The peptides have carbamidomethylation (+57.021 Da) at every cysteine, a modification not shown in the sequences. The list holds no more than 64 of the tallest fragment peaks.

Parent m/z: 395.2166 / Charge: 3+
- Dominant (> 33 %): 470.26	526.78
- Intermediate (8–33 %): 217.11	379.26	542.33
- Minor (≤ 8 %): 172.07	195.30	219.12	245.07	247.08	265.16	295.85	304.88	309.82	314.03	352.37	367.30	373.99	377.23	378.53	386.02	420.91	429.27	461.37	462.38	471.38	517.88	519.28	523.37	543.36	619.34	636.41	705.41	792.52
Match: MLFSGEEVK[+8.0142]K[+8.0142]
Certainty: very strong
Elemental formula: C40[13C]12H86N8[15N]4O16S; Calculated mass: 1182.6289 Da; Mass error: -0.8 ppm; Share of listed intensity explained: 66%; Backbone bonds with an ion: 2 of 9; Protein's organism: Staphylococcus aureus; Observed mass: 1182.628 Da
Explained peaks:
  217.11 a2 or y5^3+
  245.07 b2
  314.03 y8^3+
  470.26 y8^2+
  526.78 y9^2+

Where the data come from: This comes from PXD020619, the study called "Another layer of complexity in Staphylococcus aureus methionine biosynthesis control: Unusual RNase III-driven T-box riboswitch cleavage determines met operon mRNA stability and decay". Sample from Staphylococcus aureus subsp. aureus str. Newman. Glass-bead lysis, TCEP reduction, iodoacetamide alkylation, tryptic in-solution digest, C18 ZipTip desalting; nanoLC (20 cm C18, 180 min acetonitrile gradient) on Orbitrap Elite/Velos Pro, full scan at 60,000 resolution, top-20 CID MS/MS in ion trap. Enzyme used for proteolysis: trypsin. MS2 resolution: low (0.5 m/z tolerance).